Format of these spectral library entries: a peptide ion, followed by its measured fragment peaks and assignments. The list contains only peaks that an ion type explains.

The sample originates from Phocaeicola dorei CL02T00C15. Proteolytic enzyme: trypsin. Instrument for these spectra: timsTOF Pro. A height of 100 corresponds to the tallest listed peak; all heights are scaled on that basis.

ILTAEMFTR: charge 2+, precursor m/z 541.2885
199.179 2 a2
227.174 3 b2
310.211 3 b3-18
328.221 3 b3
423.237 6 y3
428.203 2 y7^2
475.744 2 y8-18^2
532.284 6 precursor-18^2
537.251 2 y4-17
554.277 16 y4
665.311 5 y5-18
683.315 23 y5
754.356 26 y6
837.380 2 y7-18
855.402 100 y7
968.482 14 y8
Chance of being right: 0.99

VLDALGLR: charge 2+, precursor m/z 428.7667
300.155 2 internal LDA
328.195 8 y3-17
345.224 7 y3
357.176 1 internal DALG
441.283 3 y4-17
458.306 14 y4
529.345 45 y5
626.366 2 y6-18
627.344 2 y6-17
644.372 100 y6
739.451 2 y7-18
757.453 33 y7
Chance of being right: 0.99

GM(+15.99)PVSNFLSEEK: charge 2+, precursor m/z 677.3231
373.191 8 a4
401.187 5 b4
405.200 5 y3
424.218 3 b5-64
492.229 8 y4
575.295 100 y10^2
605.317 6 y5
645.320 27 precursor-64^2
648.808 4 y11^2
668.810 3 precursor-17^2
866.427 6 y7
953.455 38 y8
1149.579 27 y10
Chance of being right: 0.99

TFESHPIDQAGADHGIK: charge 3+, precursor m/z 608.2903
221.131 22 a2
249.124 10 b2
317.220 10 y3
357.176 76 internal IDQ
454.275 24 y4
501.208 10 internal FESH
528.243 20 b9^2
569.304 20 y5
592.271 68 b11^2
602.260 20 b5
611.314 28 y12^2
640.344 29 y6
680.346 16 y7-17
697.363 77 y7
714.844 9 y14-17^2
723.362 19 y14^2
768.399 42 y8
778.876 17 y15-18^2
779.373 43 y15-17^2
787.881 82 y15^2
788.384 100 y15^2 isotope
879.432 15 y9-17
896.455 14 y9
927.417 21 b8
1011.484 11 y10
Chance of being right: 0.90

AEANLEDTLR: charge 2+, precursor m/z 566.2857
297.118 5 internal EAN-18
315.129 9 internal EAN
369.140 11 b4-17
386.167 8 b4
389.249 21 y3
471.255 9 a5
499.254 8 b5
504.281 52 y4
557.769 8 precursor-17^2
615.308 11 y5-18
633.319 100 y5
746.405 61 y6
843.416 11 y7-17
860.445 65 y7
914.458 20 y8-17
931.484 75 y8
Chance of being right: 0.99